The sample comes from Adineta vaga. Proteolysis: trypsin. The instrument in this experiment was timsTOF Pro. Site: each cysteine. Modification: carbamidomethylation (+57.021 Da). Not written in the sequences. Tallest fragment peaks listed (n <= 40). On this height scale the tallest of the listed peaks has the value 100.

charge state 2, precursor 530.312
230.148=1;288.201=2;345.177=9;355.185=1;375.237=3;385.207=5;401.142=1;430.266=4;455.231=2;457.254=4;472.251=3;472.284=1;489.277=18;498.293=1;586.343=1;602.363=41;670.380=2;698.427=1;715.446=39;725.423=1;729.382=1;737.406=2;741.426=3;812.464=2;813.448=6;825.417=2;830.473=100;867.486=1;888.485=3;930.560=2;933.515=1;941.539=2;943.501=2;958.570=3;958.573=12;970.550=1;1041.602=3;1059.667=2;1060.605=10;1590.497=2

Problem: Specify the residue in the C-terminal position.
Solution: R = arginine.

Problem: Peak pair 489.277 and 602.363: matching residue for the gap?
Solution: The residue mass of leucine or isoleucine (L/I) is 113.084, which matches the gap of 113.086.

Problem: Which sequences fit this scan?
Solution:
* TKDILNSLR (99%)

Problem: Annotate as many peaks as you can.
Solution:
230.148	b2
288.201	y2
345.177	b3
375.237	y3
472.251	y4-NH3
489.277	y4
602.363	y5
715.446	y6
812.464	y7-H2O
813.448	y7-NH3
830.473	y7
867.486	b8-H2O
941.539	y8-NH3
958.570	y8